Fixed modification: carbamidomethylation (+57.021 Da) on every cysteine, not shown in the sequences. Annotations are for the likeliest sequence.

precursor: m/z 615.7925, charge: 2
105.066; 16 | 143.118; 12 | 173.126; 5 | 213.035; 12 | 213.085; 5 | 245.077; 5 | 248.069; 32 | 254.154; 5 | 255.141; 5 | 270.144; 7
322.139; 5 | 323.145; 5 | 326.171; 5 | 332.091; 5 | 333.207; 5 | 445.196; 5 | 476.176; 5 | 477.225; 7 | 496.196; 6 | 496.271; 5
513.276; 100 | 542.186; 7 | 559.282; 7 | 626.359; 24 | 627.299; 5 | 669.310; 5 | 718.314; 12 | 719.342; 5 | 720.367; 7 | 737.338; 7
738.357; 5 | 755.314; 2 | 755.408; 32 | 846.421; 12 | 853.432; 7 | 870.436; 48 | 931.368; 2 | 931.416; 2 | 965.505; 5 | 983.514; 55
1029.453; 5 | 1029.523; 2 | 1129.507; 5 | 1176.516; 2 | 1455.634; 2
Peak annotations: y5 at 513.276; y6 at 626.359; y7 at 755.408; y8 at 870.436; y9 at 983.514; b2 at 248.069; b4 at 476.176; b6 at 718.314; y2-NH3 at 255.141; y9-H2O at 965.505; int DE at 245.077
Interpretation: SCLDELPGSPR
ID confidence: 0.99
Next best: n/a
Elemental formula: C50H83N15O19S
Precursor error: -0.5 ppm
Bond coverage: 5 of 10
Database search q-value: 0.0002
Protein: Protein transport protein Sec24-like At3g07100 (LOC101502633, A0A1S3E1J2)
Protein positions: 451-461
Taxon: Cicer arietinum
Measured neutral mass: 1229.570 Da
Order not fixed by the main ion series: S1-C2, P7-R11

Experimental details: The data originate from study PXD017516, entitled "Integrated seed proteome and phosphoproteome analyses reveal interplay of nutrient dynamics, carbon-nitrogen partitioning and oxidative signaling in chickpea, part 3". The sample was sourced from Cicer arietinum. Recorded for this sample: material: seed; extract: TiO2 phosphopeptide enrichment. Enzyme used for proteolysis: trypsin. The instrument used was TripleTOF 6600.